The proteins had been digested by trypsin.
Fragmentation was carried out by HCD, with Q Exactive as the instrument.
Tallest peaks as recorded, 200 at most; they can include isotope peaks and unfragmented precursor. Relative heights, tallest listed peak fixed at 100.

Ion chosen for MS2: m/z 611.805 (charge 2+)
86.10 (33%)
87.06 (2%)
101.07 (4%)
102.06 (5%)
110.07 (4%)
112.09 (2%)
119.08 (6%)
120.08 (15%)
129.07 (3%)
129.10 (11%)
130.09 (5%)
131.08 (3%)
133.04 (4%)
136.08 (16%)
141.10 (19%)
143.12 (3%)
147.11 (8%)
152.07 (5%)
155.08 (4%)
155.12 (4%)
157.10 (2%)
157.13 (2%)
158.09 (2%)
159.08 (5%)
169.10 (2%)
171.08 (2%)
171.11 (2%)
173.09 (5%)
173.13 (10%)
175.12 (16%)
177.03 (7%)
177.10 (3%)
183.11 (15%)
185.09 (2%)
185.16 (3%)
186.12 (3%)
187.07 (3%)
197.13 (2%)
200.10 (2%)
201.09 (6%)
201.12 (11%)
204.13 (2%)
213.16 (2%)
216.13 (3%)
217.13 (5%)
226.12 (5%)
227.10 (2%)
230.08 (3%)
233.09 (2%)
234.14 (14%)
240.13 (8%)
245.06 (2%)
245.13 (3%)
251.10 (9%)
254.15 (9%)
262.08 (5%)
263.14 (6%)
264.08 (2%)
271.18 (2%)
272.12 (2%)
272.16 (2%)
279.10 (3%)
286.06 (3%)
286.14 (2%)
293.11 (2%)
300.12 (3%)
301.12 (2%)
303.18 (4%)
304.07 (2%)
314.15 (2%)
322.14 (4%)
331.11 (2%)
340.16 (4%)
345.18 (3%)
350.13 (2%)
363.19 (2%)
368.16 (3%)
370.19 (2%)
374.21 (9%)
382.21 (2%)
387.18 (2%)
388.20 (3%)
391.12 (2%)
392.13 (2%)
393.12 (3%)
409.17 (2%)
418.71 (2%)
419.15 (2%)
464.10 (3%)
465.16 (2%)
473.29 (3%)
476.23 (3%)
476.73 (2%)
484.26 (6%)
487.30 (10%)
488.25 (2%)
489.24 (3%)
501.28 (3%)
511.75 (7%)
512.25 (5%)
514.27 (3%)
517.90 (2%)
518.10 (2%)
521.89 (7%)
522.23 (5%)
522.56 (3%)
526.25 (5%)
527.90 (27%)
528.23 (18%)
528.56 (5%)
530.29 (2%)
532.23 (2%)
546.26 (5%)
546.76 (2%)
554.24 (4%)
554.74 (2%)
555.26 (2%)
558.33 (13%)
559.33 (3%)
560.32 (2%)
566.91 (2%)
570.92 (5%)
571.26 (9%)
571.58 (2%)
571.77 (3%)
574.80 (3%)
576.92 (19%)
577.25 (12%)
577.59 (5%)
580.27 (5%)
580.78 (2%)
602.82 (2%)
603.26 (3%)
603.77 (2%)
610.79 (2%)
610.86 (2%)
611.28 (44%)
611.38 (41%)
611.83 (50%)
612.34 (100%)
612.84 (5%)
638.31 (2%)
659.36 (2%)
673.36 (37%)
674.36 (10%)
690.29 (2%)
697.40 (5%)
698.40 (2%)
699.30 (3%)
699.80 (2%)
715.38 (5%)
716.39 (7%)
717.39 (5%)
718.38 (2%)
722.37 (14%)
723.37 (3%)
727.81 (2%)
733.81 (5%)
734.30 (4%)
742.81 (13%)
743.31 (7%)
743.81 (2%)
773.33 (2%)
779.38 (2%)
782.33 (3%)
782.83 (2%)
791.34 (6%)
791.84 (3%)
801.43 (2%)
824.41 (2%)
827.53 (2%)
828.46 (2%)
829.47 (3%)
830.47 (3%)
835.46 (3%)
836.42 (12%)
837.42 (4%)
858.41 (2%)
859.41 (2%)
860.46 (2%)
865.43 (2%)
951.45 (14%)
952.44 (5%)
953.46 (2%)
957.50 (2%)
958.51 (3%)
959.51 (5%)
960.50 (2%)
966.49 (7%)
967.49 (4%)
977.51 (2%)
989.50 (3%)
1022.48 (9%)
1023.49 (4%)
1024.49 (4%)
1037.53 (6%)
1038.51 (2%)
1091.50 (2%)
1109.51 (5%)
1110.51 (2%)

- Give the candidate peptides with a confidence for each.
  1. LSAN[Deamidated]YDAIAQR | firm, 99%

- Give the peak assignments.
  [(673.36, "y(6)"), (86.10, "imm. L/I"), (175.12, "y(1)"), (136.08, "imm. Y"), (183.11, "b(2)-H2O"), (951.45, "y(8)"), (558.33, "y(5)"), (836.42, "y(7)"), (201.12, "b(2)"), (173.13, "a(2)"), (487.30, "y(4)"), (674.36, "y(6) iso1"), (254.15, "b(3)-H2O"), (1022.48, "y(9)"), (374.21, "y(3)"), (511.75, "y(9)^2"), (512.25, "y(9)^2 iso1"), (1109.51, "y(10)"), (952.44, "y(8) iso1"), (837.42, "y(7) iso1"), (1023.49, "y(9) iso1"), (101.07, "imm. Q"), (1024.49, "y(9) iso2"), (303.18, "y(2)"), (476.23, "y(8)^2"), (559.33, "y(5) iso1"), (350.13, "int AN[Deamidated]Y"), (532.23, "b(5)-H2O"), (418.71, "y(7)^2"), (1110.51, "y(10) iso1"), (158.09, "y(1)-NH3"), (476.73, "y(8)^2 iso1"), (465.16, "int AN[Deamidated]YD"), (112.09, "imm. R-NH3"), (387.18, "b(4)"), (555.26, "y(10)^2")]

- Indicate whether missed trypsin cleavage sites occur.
  None present.